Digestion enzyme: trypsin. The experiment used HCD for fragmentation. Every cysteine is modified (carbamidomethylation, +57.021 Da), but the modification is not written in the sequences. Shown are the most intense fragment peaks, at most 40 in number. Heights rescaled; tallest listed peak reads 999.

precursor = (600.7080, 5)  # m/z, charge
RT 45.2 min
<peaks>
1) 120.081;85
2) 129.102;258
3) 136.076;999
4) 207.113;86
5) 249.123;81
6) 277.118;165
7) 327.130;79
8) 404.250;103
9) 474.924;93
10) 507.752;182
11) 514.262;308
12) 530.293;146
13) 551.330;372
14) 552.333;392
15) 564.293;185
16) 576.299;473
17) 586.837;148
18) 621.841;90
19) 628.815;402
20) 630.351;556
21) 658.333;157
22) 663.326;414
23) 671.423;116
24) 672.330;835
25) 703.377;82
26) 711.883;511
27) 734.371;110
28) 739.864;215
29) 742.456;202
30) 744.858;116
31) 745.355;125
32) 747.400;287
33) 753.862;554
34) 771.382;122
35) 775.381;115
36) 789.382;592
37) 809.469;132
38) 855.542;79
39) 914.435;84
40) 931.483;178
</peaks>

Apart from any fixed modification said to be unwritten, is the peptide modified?
None to report.

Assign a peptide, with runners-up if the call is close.
ERIDTRNELESYAYSLKNQIGDKEK
Est. probability: 0.99

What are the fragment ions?
129.102 is y1-H2O, 136.076 is imm Y, 249.123 is b4-NH3^2, 404.250 is y3, 474.924 is y12^3, 507.752 is b8^2, 514.262 is b4, 530.293 is y9^2, 564.293 is b9^2, 576.299 is y5, 586.837 is y10^2, 621.841 is y11-NH3^2, 628.815 is b10^2, 630.351 is y11^2, 663.326 is b11-H2O^2, 672.330 is b11^2, 711.883 is y12^2, 744.858 is b12-H2O^2, 745.355 is b12-NH3^2, 747.400 is y13^2, 753.862 is b12^2, 789.382 is b13^2, 914.435 is b15^2, 931.483 is y8

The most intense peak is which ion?
The peak at m/z 136.076 belongs to imm Y, i.e. the immonium ion of tyrosine.

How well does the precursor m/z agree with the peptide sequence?
The calculated value is m/z 600.7072, and the resulting error is +1.3 ppm.

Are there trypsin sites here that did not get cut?
4, located after R2, R6, K17 and K23.

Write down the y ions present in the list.
y3, y5, y8, y9, y10, y11, y12 and y13.